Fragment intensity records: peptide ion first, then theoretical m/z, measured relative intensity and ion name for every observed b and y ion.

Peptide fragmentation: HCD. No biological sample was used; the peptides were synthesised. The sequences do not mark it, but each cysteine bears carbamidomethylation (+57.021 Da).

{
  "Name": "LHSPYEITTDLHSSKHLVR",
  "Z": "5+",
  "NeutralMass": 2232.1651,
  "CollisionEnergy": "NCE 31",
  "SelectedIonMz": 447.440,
  "mass": [175.119, 251.150, 262.669, 274.187, 321.854, 326.716, 338.182, 359.549, 364.174, 370.232, 387.271, 397.891, 413.748, 431.574, 435.235, 465.256, 482.278, 502.951, 524.330, 538.820, 596.333, 598.298, 646.857, 652.425, 697.381, 727.341, 739.457, 826.489, 963.548],
  "y": [24.0, 90.0, 43.0, 21.0, 16.0, 2.0, 74.0, 15.0, 3.0, 4.0, 46.0, 14.0, 31.0, 31.0, 18.0, 54.0, 87.0, 3.0, 50.0, 62.0, 95.0, 52.0, 96.0, 10.0, 100.0, 49.0, 31.0, 84.0, 27.0],
  "assignment": ["y1", "b2", "y4++", "y2", "y8+++", "y5++", "b3", "y9+++", "b6++", "y6++", "y3", "y10+++", "y7++", "y11+++", "b4", "y12+++", "y8++", "y13+++", "y4", "y9++", "y10++", "b5", "y11++", "y5", "y12++", "b6", "y6", "y7", "y8"]
}

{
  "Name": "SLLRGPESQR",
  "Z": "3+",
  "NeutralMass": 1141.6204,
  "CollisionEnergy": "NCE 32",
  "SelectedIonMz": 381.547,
  "mass": [175.119, 201.123, 303.178, 390.210, 415.217, 470.309, 471.759, 519.252, 527.330, 528.301, 616.305, 673.326],
  "y": [15.0, 5.0, 1.0, 10.0, 10.0, 1.0, 100.0, 3.0, 2.0, 13.0, 3.0, 18.0],
  "assignment": ["y1", "b2", "y2", "y3", "y7++", "b4", "y8++", "y4", "b5", "y9++", "y5", "y6"]
}

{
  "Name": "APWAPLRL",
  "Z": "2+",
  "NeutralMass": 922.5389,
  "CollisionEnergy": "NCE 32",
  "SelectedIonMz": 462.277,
  "mass": [169.097, 355.176, 426.214, 426.758, 498.340, 569.377, 755.456, 852.509],
  "y": [26.0, 21.0, 7.0, 27.0, 75.0, 100.0, 97.0, 10.0],
  "assignment": ["b2", "b3", "b4", "y7++", "y4", "y5", "y6", "y7"]
}

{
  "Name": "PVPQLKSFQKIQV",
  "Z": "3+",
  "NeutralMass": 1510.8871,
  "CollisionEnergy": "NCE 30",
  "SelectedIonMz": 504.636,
  "mass": [118.086, 197.128, 246.145, 359.229, 422.240, 489.293, 545.835, 577.340, 609.864, 615.382, 658.390, 707.924, 762.451, 849.483, 977.578, 1090.662],
  "y": [3.0, 32.0, 10.0, 2.0, 2.0, 1.0, 3.0, 2.0, 5.0, 2.0, 100.0, 5.0, 2.0, 6.0, 4.0, 5.0],
  "assignment": ["y1", "b2", "y2", "y3", "b4", "y8++", "y9++", "b10++", "y10++", "y5", "y11++", "y12++", "y6", "y7", "y8", "y9"]
}